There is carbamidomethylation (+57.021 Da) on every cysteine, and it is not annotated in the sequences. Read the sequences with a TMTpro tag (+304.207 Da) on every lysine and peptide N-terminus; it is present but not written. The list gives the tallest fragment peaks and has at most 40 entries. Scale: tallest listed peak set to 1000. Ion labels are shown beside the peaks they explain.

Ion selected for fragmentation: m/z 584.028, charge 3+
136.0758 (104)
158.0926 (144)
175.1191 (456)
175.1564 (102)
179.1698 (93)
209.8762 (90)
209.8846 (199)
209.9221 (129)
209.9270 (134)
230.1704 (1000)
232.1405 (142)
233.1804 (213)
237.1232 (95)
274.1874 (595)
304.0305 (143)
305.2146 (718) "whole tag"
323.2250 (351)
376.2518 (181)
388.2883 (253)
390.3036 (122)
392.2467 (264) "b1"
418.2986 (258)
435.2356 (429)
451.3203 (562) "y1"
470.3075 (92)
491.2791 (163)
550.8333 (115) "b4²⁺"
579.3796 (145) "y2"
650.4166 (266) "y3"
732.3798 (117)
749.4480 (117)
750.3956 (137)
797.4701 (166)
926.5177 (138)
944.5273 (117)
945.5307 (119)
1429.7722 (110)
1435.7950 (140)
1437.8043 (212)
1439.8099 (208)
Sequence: SKFEAQK
Confidence: very strong, 99%
PTMs: only the fixed ones
Calculated mass: 1749.0607 Da
Share of listed intensity explained: 23%
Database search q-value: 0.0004
Precursor neutral mass: 1749.062 Da

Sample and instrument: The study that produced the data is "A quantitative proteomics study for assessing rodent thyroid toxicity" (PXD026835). Organism: Rattus norvegicus. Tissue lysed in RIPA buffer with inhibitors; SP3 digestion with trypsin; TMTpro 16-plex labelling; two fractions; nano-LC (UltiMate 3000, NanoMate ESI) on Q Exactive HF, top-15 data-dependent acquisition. Conditions of this sample: strain: Wistar (RjHan:WI), male; material: liver; fraction: 1. Proteins were proteolysed with trypsin. Run on Q Exactive HF, fragmented with HCD.